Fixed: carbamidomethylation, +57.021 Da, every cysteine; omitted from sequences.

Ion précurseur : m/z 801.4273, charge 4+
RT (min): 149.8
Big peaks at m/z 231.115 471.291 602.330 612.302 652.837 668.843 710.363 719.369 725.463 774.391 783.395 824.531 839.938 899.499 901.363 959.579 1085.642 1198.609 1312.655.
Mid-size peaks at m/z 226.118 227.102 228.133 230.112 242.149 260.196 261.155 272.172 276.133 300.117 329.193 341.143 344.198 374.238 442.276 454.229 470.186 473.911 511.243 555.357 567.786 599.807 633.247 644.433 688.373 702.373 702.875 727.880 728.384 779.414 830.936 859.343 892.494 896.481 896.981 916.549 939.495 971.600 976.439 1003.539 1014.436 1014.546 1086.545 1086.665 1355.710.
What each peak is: internal LN at 228.13 | internal TQ at 230.11 | internal VM at 231.12 | internal QL at 242.15 | y2+ at 261.16 | internal PSD at 300.12 | y3+ at 374.24 | y4+ at 471.29 | y11++ at 599.81 | y5+ at 602.33 | b11++ at 612.30 | b12++ at 668.84 | b13-H2O++ at 710.36 | b13++ at 719.37 | b14-H2O++ at 774.39 | b7+ at 779.41 | b14++ at 783.40 | b15-H2O++ at 830.94 | b15++ at 839.94 | b8+ at 892.49 | b16++ at 896.48 | b16++ isotope at 896.98 | y8+ at 899.50 | y11+ at 1198.61 | y12+ at 1312.66
Leading candidate: RDGIHSLLESDLTQLLVNPSDPTVMPLNK - 99%
Calculated mass: 3201.6704 Da | Explained intensity: 52% | Bonds covered: 15 of 28 | Measured neutral mass: 3201.680 Da

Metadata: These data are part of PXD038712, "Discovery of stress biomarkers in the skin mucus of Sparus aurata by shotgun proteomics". Organism of origin: Sparus aurata. Experimental condition: material: skin mucus; treatment: hypoxia. Protease: trypsin. The instrument in this experiment was Q Exactive.